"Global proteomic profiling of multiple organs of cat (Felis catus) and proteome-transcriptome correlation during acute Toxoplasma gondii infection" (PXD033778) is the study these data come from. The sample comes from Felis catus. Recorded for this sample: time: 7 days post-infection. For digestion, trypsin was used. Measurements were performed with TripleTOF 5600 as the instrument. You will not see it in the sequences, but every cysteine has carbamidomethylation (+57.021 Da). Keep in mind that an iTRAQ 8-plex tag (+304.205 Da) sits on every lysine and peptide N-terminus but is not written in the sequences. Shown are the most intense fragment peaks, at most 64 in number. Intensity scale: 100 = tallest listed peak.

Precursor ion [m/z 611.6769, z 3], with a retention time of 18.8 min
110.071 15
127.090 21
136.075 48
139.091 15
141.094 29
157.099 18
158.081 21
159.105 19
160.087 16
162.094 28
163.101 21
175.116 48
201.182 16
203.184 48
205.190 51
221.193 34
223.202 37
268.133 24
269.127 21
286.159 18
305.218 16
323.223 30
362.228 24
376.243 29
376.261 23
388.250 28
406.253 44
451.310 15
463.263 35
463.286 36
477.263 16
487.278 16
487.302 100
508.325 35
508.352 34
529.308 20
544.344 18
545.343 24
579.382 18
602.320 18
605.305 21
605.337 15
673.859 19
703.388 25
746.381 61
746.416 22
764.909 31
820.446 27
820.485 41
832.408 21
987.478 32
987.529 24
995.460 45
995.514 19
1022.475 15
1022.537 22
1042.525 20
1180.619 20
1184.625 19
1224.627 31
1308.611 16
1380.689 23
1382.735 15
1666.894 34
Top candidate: TKYETDAIQR
Confidence: secure
Also possible: none
Formula: C66[13C]14H133N21[15N]2O25; Calculated monoisotopic mass: 1832.0253 Da; Share of listed intensity explained: 20%; Bond coverage: 6 of 9; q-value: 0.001; Order taken from the database: E4-T5, A7-Q9
Fragment assignments: 136.075 = Y immonium | 175.116 = y1 | 406.253 = b1 | 487.302 = y4 | 602.320 = y5 | 673.859 = b6++ | 832.408 = y7 | 995.460 = y8